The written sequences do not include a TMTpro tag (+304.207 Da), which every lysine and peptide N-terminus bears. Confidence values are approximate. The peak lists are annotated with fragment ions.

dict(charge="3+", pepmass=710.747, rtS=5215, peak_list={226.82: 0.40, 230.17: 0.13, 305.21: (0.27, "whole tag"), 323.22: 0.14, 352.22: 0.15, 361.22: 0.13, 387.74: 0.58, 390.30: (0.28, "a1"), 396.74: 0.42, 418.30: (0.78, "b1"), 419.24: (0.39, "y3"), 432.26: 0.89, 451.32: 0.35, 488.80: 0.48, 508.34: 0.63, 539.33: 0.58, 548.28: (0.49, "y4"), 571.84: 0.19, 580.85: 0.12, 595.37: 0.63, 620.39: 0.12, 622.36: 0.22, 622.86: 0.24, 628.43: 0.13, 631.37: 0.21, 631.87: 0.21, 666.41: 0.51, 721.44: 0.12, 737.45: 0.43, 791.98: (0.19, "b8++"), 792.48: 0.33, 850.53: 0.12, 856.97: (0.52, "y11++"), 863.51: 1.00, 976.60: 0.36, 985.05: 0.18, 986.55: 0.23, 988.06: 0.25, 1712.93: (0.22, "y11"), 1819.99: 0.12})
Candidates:
  LPYMLLKDEPFR: 90%
Monoisotopic mass: 2129.2204 Da
Matched intensity: 23%
Bonds covered: 3 of 11
Observed mass: 2129.219 Da
Probably mixed in: TTLTAAITTTLAASGK (3+), giving y1 451.32, y2 508.34, y3 595.37, b3 620.39, y4 666.41, b4 721.44, y5 737.45, b5 792.48, y6 850.53, b6 863.51, b7 976.60

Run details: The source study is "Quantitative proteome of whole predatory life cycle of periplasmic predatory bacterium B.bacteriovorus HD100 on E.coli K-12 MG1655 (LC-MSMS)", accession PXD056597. Source species: Bdellovibrio bacteriovorus HD100. Recorded for this sample: strain: HD100 and K-12 MG1655; material: cell pellet; genotype: wild type; medium: Ca/HEPES buffer. The protein sample was treated with trypsin for digestion. Acquisition instrument: Orbitrap Fusion Lumos.